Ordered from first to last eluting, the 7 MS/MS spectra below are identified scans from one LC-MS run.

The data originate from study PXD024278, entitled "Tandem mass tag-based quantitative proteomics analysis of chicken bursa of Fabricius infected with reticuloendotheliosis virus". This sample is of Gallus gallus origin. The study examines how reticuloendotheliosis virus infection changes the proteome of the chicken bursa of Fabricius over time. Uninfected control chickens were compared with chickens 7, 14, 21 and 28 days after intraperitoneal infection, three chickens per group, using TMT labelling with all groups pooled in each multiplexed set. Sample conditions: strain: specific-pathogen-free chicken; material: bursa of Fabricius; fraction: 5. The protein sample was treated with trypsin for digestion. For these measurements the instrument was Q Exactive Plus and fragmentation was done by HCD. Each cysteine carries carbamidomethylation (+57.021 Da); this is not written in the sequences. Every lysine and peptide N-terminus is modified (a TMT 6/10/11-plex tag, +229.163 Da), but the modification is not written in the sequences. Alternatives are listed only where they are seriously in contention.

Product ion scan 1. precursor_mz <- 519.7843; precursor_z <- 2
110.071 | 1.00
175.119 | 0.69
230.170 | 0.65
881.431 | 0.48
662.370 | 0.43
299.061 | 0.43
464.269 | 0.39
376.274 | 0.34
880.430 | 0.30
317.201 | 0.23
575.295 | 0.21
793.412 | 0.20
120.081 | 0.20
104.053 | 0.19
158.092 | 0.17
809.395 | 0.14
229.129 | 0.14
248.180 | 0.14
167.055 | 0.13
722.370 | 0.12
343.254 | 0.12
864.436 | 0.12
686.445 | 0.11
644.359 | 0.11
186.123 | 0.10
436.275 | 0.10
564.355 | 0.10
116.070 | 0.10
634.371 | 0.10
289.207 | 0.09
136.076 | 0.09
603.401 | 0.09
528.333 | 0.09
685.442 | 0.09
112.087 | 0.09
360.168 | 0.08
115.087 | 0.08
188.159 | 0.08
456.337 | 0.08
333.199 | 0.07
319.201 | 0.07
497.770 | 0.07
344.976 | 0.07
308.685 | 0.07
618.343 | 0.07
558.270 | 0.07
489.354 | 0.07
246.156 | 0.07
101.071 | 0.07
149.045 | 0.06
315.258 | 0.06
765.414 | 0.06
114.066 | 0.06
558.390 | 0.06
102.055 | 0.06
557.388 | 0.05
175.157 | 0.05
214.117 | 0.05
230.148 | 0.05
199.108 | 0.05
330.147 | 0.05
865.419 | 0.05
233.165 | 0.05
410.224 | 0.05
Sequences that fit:
1) SFPTMAR - 98%
Precursor mass error: +0.9 ppm
Measured neutral mass: 1037.554 Da
Fragment matches:
- y1, 175.119
- cleaved tag, 230.170
- b4, 662.370
- b2, 464.269
- b1, 317.201
- y5, 575.295
- b5, 793.412
- F immonium, 120.081
- M immonium, 104.053
- y1-NH3, 158.092
- y2-NH3, 229.129
- y6, 722.370
- b4-H2O, 644.359
- a2, 436.275
- a4, 634.371
- a1, 289.207
- R-NH3 immonium, 112.087
- y3-NH3, 360.168
- y5-NH3, 558.270
- y2, 246.156
- a5, 765.414
- int PTM, 330.147

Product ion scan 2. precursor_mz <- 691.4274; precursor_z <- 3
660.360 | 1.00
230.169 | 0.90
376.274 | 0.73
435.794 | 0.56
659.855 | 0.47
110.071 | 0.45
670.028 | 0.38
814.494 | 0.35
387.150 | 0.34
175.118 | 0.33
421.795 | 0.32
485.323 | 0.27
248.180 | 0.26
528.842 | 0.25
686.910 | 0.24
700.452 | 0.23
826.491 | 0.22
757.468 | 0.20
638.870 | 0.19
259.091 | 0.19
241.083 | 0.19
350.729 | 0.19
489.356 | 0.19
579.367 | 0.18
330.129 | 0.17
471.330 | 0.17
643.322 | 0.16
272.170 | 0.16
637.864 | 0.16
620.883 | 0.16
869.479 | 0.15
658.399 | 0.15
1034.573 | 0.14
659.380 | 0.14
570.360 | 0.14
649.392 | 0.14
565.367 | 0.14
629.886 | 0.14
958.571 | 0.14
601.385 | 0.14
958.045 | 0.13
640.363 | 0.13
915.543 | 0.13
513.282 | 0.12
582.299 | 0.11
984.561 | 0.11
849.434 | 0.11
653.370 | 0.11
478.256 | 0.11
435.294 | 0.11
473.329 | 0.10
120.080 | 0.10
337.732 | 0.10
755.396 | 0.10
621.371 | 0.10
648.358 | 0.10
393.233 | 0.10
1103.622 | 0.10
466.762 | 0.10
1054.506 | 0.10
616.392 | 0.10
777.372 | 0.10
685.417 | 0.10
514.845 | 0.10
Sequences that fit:
1) KSPVVSTTGGPNLK - 99%
Precursor mass error: -0.3 ppm
Measured neutral mass: 2071.260 Da
Fragment matches:
- cleaved tag, 230.169
- y1, 376.274
- b4(2+), 435.794
- y6, 814.494
- b5(2+), 485.323
- b6(2+), 528.842
- b10(2+), 686.910
- y4, 700.452
- y5, 757.468
- y4(2+), 350.729
- y2, 489.356
- b7(2+), 579.367
- b8-H2O(2+), 620.883
- b9(2+), 658.399
- b7-H2O(2+), 570.360
- b9-H2O(2+), 649.392
- b8(2+), 629.886
- y7, 915.543
- b2(2+), 337.732
- b8-NH3(2+), 621.371
- y9, 1103.622
- precursor-H2O(3+), 685.417

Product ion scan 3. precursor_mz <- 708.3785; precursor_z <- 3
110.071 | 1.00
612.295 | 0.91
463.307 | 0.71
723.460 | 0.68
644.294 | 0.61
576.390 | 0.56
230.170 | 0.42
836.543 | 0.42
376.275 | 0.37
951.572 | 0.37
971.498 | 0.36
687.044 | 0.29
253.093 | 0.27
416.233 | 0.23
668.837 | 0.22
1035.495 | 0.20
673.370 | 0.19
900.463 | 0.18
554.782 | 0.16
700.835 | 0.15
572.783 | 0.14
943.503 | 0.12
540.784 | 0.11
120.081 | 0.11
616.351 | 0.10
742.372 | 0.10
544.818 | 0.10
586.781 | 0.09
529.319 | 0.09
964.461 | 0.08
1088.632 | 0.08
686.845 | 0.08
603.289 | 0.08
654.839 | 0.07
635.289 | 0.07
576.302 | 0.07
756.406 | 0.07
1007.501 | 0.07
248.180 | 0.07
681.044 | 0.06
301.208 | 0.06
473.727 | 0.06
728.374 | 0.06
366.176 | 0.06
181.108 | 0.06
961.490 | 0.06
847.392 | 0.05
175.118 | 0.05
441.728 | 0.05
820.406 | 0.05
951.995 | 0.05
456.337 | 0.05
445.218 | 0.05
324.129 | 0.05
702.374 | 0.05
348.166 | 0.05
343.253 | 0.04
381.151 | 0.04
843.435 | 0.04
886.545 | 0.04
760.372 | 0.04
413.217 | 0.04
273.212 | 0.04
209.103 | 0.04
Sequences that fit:
1) ADLSGM(ox)SGAHDLFLSK - 99%
Precursor mass error: +0.1 ppm
Measured neutral mass: 2122.114 Da
Fragment matches:
- H immonium, 110.071
- y2, 463.307
- y4, 723.460
- b11(2+), 644.294
- y3, 576.390
- cleaved tag, 230.170
- y5, 836.543
- y1, 376.275
- y6, 951.572
- b9-CH4SO, 971.498
- precursor-CH4SO(3+), 687.044
- int HD, 253.093
- b2, 416.233
- b9, 1035.495
- b5, 673.370
- b8-CH4SO, 900.463
- b12(2+), 700.835
- F immonium, 120.081
- b4, 616.351
- y7(2+), 544.818
- b10(2+), 586.781
- b3, 529.319
- b8, 964.461
- y7, 1088.632
- b11-H2O(2+), 635.289
- b6-CH4SO, 756.406
- a9, 1007.501
- b1, 301.208
- int HDL, 366.176
- int AH-CO, 181.108
- b6, 820.406
- int AHD, 324.129
- precursor-H2O(3+), 702.374
- int GAHD, 381.151
- b7-CH4SO, 843.435
- a1, 273.212
- int AH, 209.103

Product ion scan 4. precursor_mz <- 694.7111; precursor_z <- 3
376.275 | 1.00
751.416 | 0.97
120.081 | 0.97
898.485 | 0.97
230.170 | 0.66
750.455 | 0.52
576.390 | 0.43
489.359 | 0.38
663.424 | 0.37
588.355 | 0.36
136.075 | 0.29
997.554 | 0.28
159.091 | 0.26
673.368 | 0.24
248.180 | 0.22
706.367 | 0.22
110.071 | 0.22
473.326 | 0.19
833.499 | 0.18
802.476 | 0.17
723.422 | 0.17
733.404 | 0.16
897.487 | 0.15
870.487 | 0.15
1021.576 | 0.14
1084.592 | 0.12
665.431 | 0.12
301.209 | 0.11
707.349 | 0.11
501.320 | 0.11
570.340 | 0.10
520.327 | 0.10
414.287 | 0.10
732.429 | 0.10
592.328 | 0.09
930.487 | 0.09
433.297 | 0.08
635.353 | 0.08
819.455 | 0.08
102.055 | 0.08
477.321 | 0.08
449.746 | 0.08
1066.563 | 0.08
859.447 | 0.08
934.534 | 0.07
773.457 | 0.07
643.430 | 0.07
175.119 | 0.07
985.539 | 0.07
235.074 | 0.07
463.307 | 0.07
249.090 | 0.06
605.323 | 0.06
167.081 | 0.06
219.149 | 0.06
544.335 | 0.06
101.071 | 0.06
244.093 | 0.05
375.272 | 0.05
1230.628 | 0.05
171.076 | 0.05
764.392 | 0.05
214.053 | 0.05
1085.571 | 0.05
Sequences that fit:
1) AISSYFVSTM(ox)SSSIK - 99%
Precursor mass error: -0.3 ppm
Measured neutral mass: 2081.111 Da
Fragment matches:
- y1, 376.275
- b5, 751.416
- F immonium, 120.081
- b6, 898.485
- cleaved tag, 230.170
- y5, 750.455
- y3, 576.390
- y2, 489.359
- y4, 663.424
- b4, 588.355
- Y immonium, 136.075
- b7, 997.554
- a3, 473.326
- a5, 723.422
- b5-H2O, 733.404
- y6, 897.487
- a6, 870.487
- y8-CH4SO, 1021.576
- b8, 1084.592
- b1, 301.209
- b3, 501.320
- b4-H2O, 570.340
- b2, 414.287
- y7-CH4SO, 934.534
- int M(ox)S, 235.074
- int TM(ox), 249.090
- y8, 1085.571
Probably mixed in: SINEWAAQTTDGKLPEVTK (4+), giving y2 477.321, b4 673.368, b5 859.447, b6 930.487, b9 1230.628

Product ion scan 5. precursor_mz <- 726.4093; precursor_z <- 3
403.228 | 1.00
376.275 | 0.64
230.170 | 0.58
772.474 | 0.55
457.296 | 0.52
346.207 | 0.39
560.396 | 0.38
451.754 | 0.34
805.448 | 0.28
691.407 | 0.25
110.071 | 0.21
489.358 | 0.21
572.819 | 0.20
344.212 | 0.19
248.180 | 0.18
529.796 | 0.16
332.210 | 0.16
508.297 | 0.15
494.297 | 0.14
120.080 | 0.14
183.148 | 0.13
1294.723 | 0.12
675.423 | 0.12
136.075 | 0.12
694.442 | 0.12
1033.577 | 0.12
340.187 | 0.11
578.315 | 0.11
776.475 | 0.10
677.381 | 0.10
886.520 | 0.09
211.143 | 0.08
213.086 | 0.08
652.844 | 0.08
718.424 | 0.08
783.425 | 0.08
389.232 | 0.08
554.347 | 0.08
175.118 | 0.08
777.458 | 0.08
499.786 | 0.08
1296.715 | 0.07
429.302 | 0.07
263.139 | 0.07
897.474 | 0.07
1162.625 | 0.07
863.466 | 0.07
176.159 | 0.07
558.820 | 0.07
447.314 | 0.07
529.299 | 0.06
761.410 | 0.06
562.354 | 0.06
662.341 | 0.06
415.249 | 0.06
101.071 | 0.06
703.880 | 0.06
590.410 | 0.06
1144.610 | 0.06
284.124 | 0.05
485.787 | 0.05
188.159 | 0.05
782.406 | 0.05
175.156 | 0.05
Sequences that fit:
1) NLPHNPLEFNPDALK - 99%
Precursor mass error: +0.7 ppm
Measured neutral mass: 2176.206 Da
Fragment matches:
- b5(2+), 403.228
- y1, 376.275
- cleaved tag, 230.170
- y5, 772.474
- b2, 457.296
- b4(2+), 346.207
- y3, 560.396
- b6(2+), 451.754
- b5, 805.448
- b4, 691.407
- H immonium, 110.071
- y2, 489.358
- b8(2+), 572.819
- b1, 344.212
- b7(2+), 508.297
- F immonium, 120.080
- int LP-CO, 183.148
- y4, 675.423
- y7, 1033.577
- int PLE, 340.187
- y6, 886.520
- int LP, 211.143
- int PD, 213.086
- b3, 554.347
- a5, 777.458
- b7-NH3(2+), 499.786
- a2, 429.302
- y8, 1162.625
- int PDA, 284.124

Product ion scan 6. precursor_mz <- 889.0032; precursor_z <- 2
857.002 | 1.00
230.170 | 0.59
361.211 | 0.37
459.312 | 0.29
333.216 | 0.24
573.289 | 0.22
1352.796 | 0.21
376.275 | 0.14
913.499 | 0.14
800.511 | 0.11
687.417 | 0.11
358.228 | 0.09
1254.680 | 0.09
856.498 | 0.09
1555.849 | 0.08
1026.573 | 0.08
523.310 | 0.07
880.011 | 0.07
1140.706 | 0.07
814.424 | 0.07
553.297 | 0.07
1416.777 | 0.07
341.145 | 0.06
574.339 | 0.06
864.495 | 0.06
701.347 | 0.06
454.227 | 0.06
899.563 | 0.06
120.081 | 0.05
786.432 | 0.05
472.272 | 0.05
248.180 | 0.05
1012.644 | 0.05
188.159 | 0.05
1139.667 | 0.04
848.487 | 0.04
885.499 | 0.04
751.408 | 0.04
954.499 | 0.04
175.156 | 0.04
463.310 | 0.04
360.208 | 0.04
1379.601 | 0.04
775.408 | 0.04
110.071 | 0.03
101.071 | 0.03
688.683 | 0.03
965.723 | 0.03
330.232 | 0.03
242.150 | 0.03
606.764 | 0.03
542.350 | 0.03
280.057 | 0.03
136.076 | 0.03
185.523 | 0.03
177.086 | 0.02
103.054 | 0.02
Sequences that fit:
1) MPDQLVILDM(ox)K - 99%
Precursor mass error: -0.7 ppm
Measured neutral mass: 1775.992 Da
Fragment matches:
- precursor-CH4SO(2+), 857.002
- cleaved tag, 230.170
- b1, 361.211
- y2-CH4SO, 459.312
- a1, 333.216
- b3, 573.289
- y10-CH4SO, 1352.796
- y1, 376.275
- b6, 913.499
- y5-CH4SO, 800.511
- y4-CH4SO, 687.417
- b9, 1254.680
- b7, 1026.573
- y2, 523.310
- precursor-H2O(2+), 880.011
- b5, 814.424
- int PDQLV, 553.297
- y10, 1416.777
- int PDQ, 341.145
- y3-CH4SO, 574.339
- y5, 864.495
- b4, 701.347
- int PDQL, 454.227
- a5, 786.432
- b8, 1139.667
- a6, 885.499
- y4, 751.408
- Q immonium, 101.071

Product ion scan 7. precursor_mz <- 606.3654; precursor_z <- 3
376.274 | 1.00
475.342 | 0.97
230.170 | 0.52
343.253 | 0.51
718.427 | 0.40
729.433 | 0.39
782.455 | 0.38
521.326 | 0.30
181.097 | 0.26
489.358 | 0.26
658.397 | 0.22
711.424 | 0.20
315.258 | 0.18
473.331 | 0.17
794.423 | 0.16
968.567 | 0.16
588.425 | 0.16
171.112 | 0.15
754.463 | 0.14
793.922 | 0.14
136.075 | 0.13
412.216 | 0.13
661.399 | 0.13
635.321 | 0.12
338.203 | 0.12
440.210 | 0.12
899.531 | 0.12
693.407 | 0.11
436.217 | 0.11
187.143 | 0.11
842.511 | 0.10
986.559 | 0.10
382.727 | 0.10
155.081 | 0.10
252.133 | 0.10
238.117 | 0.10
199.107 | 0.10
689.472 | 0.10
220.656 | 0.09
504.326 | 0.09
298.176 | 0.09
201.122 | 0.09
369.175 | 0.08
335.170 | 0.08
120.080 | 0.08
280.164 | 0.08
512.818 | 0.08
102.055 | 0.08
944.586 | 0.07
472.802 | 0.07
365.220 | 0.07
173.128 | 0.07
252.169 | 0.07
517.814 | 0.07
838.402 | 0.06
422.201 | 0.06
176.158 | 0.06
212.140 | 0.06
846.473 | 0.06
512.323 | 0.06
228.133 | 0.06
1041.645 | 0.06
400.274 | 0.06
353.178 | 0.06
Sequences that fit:
1) LSVEALGSLGGDLK - 99%
Precursor mass error: +1.8 ppm
Measured neutral mass: 1816.074 Da
Fragment matches:
- y1, 376.274
- cleaved tag, 230.170
- b1, 343.253
- y5, 718.427
- b5, 729.433
- y2, 489.358
- b4, 658.397
- b5-H2O, 711.424
- a1, 315.258
- b8-H2O, 968.567
- y4, 661.399
- b7, 899.531
- b6, 842.511
- b8, 986.559
- E immonium, 102.055
- int LGG, 228.133